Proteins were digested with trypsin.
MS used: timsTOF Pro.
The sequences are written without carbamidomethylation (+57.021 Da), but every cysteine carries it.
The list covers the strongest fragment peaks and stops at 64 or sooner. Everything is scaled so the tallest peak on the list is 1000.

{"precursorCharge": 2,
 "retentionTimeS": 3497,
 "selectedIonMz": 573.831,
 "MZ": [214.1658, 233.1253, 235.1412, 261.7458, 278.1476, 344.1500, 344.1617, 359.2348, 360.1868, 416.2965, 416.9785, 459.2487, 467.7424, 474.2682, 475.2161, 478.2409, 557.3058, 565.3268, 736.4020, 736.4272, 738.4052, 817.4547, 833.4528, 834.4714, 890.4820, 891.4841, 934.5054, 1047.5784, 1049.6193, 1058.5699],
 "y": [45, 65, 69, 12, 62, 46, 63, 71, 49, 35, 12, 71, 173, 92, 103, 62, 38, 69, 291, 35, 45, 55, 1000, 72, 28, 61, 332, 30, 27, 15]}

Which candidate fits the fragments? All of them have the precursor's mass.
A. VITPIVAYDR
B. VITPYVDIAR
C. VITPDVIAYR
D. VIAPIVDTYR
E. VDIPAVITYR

It's B: VITPYVDIAR.

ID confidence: firm, 99%
Fragment matches:
359.2348  y3
474.2682  y4
736.4020  y6
833.4528  y7
934.5054  y8
1047.5784  y9
360.1868  y6-NH3^2
459.2487  y8-NH3^2
565.3268  p-NH3^2
475.2161  int. PYVD